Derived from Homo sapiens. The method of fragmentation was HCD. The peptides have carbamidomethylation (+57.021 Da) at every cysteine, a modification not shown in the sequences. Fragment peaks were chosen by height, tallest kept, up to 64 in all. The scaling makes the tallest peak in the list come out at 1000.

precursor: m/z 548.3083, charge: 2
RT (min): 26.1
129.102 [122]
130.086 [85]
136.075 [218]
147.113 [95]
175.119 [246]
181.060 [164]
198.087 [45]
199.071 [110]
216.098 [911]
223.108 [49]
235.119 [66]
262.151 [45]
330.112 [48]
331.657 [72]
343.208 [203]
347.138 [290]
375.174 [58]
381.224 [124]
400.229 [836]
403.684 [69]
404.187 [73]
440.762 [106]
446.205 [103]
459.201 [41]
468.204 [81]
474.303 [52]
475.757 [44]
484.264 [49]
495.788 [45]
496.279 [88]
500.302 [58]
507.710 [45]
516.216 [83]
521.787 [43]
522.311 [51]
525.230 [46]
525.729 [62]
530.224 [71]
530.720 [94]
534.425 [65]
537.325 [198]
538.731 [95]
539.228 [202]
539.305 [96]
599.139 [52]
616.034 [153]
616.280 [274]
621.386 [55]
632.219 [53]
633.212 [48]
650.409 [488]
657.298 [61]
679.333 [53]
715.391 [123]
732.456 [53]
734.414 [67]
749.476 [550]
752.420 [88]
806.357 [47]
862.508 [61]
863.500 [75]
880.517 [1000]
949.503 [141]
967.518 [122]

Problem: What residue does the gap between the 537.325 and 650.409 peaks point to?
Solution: The spacing of 113.084 matches leucine or isoleucine (L/I), whose residue mass is 113.084.

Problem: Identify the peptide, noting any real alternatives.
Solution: SQMVIRPHK
ID confidence: confident, 99%

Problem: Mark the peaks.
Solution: 129.102 y1-H2O+, 130.086 y1-NH3+, 147.113 y1+, 198.087 b2-H2O+, 199.071 b2-NH3+, 216.098 b2+, 235.119 internal PH, 330.112 b3-NH3+, 347.138 b3+, 381.224 y3+, 440.762 y7++, 446.205 b4+, 496.279 y8-NH3++, 500.302 internal MVIR, 537.325 y4+, 539.305 precursor-H2O++, 650.409 y5+, 715.391 b6+, 732.456 y6-NH3+, 749.476 y6+, 880.517 y7+, 949.503 b8+

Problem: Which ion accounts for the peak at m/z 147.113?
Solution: m/z: 147.113 | Ion: y1+ | Description: the last residue (K), charge 1+

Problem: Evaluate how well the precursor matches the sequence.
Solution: Error +0.1 ppm vs. calculated m/z 548.3082.